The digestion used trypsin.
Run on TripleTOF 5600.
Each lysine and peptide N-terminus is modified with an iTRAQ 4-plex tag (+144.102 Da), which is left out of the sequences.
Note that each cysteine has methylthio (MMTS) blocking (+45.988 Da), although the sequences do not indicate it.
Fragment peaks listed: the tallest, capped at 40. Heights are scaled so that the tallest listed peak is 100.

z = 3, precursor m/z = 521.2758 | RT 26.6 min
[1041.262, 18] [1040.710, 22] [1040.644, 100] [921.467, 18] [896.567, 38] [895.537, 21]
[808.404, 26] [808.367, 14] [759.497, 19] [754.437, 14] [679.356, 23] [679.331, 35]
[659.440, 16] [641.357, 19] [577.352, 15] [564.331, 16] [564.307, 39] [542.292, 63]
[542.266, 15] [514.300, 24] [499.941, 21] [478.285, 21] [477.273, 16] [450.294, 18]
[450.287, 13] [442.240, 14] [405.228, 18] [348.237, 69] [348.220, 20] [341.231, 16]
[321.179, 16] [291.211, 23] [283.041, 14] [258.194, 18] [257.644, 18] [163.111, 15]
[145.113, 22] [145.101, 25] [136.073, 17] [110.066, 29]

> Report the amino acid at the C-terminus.
K = lysine.

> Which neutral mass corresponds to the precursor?
Using (m/z − 1.00728) × 3, the mass is 1560.806 Da.

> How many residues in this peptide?
The peptide is 11 residues long.

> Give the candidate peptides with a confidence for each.
LM[+15.9949]HVLEDSEGK (prob. 0.99)

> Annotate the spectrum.
- b1, 258.194
- y1, 291.211
- b4 2+, 321.179
- b2-CH4SO, 341.231
- y2, 348.237
- b2, 405.228
- b6 2+, 442.240
- y3, 477.273
- b3-CH4SO, 478.285
- prec-CH4SO 3+, 499.941
- a3, 514.300
- b3, 542.292
- y4, 564.307
- b4-CH4SO, 577.352
- b4, 641.357
- y5, 679.331
- b5, 754.437
- y6, 808.367
- y7, 921.467

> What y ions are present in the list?
y1, y2, y3, y4, y5, y6 and y7.

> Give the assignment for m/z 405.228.
Identity of m/z 405.228: b2 - the first 2 residues (LM), charge 1+.